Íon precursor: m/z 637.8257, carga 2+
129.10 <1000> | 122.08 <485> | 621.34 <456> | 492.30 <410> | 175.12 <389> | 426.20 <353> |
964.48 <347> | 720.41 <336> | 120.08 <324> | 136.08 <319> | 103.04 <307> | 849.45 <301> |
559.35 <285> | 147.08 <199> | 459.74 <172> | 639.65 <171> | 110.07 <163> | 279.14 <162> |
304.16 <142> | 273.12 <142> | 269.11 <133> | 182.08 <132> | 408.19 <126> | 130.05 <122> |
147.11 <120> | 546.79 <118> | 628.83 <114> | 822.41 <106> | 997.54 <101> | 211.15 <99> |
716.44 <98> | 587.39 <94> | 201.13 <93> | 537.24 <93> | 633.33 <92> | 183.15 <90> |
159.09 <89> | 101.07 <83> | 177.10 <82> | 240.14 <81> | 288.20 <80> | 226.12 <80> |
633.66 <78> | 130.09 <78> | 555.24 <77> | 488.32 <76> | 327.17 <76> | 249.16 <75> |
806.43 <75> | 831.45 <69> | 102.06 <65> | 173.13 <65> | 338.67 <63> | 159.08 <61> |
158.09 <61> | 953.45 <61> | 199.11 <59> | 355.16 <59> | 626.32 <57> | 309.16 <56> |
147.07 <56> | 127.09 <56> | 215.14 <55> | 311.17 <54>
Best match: [Gln->pyro-Glu]-QAKDEVEGFIR
Est. probability: 0.99
Elemental formula: C56H87N15O19
Calculated monoisotopic mass: 1273.6303 Da
Explained intensity: 37%
Bonds covered: 8 of 10
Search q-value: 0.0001
Observed mass: 1273.637 Da
Order not shown by the fragments: Q1-A2, G8-F9
Annotation: 621.34 [y5] | 492.30 [y4] | 175.12 [y1] | 426.20 [b4] | 964.48 [y8] | 720.41 [y6] | 120.08 [Imm-F] | 849.45 [y7] | 408.19 [b4-18] | 546.79 [y9(2+)] | 628.83 [precursor-18(2+)] | 537.24 [b5-18] | 101.07 [Imm-Q] | 288.20 [y2] | 555.24 [b5] | 102.06 [Imm-E] | 158.09 [y1-17] | 311.17 [b3]

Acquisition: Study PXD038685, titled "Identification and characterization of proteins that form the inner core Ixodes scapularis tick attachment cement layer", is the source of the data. Species in the dataset: Ixodes scapularis and Oryctolagus cuniculus. Laser-captured cement from skin cryosections extracted in urea buffer, reduced (TCEP), alkylated (iodoacetamide), trypsin-digested in solution; nanoflow reversed-phase C18 LC-MS/MS on Easy NanoLC II with Q Exactive, searched against tick and rabbit proteins. Sample details: extract: urea protein extract, trypsin digest. Peptides were generated by digestion with trypsin. The mass spectrometer used for acquisition was Q Exactive HF.